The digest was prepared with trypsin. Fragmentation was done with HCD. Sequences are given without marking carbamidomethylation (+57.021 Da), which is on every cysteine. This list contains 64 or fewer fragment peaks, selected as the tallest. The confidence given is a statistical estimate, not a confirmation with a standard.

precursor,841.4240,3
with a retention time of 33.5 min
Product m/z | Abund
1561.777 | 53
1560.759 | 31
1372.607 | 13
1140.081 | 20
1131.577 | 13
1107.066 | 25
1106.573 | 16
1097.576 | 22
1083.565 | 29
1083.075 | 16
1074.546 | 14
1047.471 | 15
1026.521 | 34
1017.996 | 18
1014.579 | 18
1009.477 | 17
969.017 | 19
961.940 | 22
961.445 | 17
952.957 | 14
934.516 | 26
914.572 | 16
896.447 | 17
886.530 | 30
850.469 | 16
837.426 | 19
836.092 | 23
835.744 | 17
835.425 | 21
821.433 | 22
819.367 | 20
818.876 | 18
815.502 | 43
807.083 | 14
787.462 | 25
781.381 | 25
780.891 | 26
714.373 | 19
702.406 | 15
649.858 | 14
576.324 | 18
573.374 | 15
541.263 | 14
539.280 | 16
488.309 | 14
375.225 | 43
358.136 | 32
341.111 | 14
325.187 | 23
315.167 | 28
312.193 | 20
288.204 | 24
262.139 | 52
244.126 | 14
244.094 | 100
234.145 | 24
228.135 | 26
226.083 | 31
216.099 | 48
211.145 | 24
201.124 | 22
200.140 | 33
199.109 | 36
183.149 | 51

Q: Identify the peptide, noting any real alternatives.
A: {"NENLDSTHLAEFHQVEGLIIDK": 0.99}

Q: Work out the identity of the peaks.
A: [(262.139, "y2"), (375.225, "y3"), (488.309, "y4"), (787.462, "y7"), (886.530, "y8"), (1014.579, "y9"), (576.324, "y10²⁺"), (649.858, "y11²⁺"), (714.373, "y12²⁺"), (969.017, "y17²⁺"), (1026.521, "y18²⁺"), (1083.075, "y19²⁺"), (1140.081, "y20²⁺"), (244.094, "b2"), (358.136, "b3"), (818.876, "b14²⁺"), (961.445, "b17²⁺"), (1017.996, "b18²⁺"), (244.126, "y2-H2O"), (1074.546, "y19-NH3²⁺"), (1131.577, "y20-NH3²⁺"), (226.083, "b2-H2O"), (341.111, "b3-NH3"), (1009.477, "b18-NH3²⁺"), (216.099, "a2"), (835.425, "p-H2O³⁺"), (835.744, "p-NH3³⁺"), (200.140, "int. NL-CO"), (228.135, "int. NL"), (961.940, "b17²⁺ iso1")]